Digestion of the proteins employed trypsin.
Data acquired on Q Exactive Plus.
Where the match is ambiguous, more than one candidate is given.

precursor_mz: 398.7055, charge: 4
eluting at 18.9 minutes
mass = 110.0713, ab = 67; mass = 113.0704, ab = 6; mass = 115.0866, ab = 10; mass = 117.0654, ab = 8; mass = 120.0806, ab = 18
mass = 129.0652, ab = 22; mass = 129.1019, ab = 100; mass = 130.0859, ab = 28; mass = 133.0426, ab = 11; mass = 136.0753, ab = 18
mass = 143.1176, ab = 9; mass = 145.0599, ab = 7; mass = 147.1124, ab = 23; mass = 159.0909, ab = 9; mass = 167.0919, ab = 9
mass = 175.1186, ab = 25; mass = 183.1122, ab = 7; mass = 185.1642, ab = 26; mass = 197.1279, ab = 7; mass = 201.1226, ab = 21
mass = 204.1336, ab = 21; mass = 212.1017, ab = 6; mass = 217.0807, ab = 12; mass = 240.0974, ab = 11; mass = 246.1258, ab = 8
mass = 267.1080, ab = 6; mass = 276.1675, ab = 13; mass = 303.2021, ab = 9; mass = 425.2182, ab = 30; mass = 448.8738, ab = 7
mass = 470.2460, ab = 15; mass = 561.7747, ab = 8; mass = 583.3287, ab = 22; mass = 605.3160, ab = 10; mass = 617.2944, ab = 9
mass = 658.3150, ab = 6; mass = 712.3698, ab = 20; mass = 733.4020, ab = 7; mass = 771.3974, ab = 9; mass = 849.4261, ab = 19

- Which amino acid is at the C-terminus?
  Arginine, symbol R.

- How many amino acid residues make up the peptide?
  12 amino acid residues.

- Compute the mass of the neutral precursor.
  1590.793 Da, calculated as (m/z − 1.00728) × 4.

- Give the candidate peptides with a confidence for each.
  IVEQC(+57.02)IHELH(+57.02)TR (probable, 90%)

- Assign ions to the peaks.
  - 110.07: imm H
- 133.04: imm C(cam)
- 175.12: y1
- 185.16: a2
- 276.17: y2
- 425.22: y6^2
- 470.25: y3
- 561.77: b9^2
- 583.33: y4
- 617.29: y9-NH3^2
- 712.37: y5
- 849.43: y6

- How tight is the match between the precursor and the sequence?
  A theoretical m/z of 398.7057 puts the error at -0.5 ppm.